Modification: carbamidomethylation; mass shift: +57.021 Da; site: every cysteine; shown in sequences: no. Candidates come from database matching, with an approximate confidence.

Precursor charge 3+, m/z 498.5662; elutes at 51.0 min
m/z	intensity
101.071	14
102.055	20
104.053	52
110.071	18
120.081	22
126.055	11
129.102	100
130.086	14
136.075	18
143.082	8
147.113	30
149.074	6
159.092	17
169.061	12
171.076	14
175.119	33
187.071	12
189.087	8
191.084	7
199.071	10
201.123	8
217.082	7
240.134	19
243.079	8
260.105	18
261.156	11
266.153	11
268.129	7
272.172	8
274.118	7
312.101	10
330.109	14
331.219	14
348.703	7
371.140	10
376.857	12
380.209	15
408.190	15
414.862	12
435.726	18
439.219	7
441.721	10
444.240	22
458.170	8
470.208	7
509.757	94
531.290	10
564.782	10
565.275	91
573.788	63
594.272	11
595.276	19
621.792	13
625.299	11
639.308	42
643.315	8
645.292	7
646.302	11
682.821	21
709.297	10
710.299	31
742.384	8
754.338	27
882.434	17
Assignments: 175.119 is y1 +R | 331.219 is y2 +R | 266.153 is y4++ +AE | 380.209 is y6++ +VE | 444.240 is y7++ +Q | 509.757 is y8++ +M | 573.788 is y9++ +Q | 639.308 is y10++ +M | 682.821 is y11++ +S | 217.082 is b2 +ES | 643.315 is y5-NH3 | 742.384 is y6-NH3 | 435.726 is y7-NH3++ | 564.782 is y9-H2O++ | 565.275 is y9-NH3++ | 199.071 is b2-H2O | 330.109 is b3-H2O | 458.170 is b4-H2O | 102.055 is a1 | 189.087 is a2 | 260.105 is int. MQ | 101.071 is imm. Q | 104.053 is imm. M
Plausible peptides: {"ESMQMQVEAERR": 0.99}
Modified residues: none
Theoretical neutral mass: 1492.6762 Da
Precursor error: +0.4 ppm
Taxon: Mus musculus
Observed mass: 1492.677 Da
Order not shown by the fragments: V7-E8, A9-E10

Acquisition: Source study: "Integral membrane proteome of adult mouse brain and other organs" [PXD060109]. Taxonomy: Mus musculus. Conditions of this sample: genotype: wild type; material: spleen; extract: integral membrane fraction (carbonate-extracted); time: adult. The protein sample was treated with trypsin for digestion.